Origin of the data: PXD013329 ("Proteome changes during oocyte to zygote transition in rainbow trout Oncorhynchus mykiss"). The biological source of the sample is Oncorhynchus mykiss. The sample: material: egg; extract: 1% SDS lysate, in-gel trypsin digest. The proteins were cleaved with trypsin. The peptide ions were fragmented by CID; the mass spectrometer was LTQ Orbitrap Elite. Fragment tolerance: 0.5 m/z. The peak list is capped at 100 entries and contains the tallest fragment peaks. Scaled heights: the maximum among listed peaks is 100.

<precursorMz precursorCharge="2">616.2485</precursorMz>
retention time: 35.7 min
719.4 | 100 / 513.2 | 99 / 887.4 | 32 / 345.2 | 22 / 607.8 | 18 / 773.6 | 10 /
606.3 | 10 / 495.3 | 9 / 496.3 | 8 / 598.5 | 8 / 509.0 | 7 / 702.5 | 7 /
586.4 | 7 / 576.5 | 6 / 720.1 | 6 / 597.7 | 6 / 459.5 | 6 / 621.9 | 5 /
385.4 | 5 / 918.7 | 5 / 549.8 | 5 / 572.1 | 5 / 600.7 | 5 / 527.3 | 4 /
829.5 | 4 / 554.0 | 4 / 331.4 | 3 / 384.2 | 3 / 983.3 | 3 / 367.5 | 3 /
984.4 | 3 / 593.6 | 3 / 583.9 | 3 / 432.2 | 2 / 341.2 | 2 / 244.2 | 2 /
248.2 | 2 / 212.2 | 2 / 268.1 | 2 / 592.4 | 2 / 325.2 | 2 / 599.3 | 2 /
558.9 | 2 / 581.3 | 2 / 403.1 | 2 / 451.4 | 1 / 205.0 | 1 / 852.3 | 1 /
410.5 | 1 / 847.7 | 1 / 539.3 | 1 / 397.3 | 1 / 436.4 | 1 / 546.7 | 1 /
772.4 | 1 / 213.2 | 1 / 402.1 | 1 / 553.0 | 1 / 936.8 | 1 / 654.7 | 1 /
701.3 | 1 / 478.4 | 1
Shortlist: {"DGPDQPYNPND": 0.99}
Modifications: none; Precursor error: +2.9 ppm; Matched intensity: 62%; Bonds covered: 4 of 10; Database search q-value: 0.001; Termini: one end was not made by the enzyme; Stretches of unproven order: D1-D4, P6-Y7, P9-D11
Explained peaks:
345.2 y3
719.4 y6
385.4 b4
513.2 b5
773.6 b7
887.4 b8
702.5 y6-NH3
829.5 y7-H2O
495.3 b5-H2O